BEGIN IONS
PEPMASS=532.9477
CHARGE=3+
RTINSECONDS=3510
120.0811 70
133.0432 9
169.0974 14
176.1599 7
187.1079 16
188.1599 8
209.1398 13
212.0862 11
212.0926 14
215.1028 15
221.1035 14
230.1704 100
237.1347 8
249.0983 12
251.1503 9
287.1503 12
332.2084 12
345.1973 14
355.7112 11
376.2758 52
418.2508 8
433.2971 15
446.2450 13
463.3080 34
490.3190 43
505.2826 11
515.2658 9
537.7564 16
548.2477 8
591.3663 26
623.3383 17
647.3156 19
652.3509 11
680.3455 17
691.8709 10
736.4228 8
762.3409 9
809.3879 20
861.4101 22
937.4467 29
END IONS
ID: VDVFREDLC[+57.0215]SK[+229.1629] [99%]
Modifications: carbamidomethylation on C9 and a TMT 6/10/11-plex tag on K11 | Elemental formula: C66[13C]4H114N17[15N]O22S | Backbone bonds with an ion: 5 of 10 | Protein: Proteasome activator complex subunit 1 (Psme1, P97371) | Position in protein: 14-24 | Protein's organism: Mus musculus | Neutral mass: 1595.821 Da
Peak labels: 120.08 (imm(F)); 133.04 (imm(C(cam))); 187.11 (a2); 215.10 (b2); 230.17 (intact tag); 376.28 (y1); 463.31 (y2); 548.25 (internal FRED); 623.34 (y3); 691.87 (y9 2+); 736.42 (y4); 861.41 (b7)

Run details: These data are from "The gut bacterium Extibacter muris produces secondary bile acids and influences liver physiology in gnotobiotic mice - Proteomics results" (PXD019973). Taxon: Mus musculus. The sample: material: liver. The proteins had been digested by trypsin. The mass spectrometer was Q Exactive HF.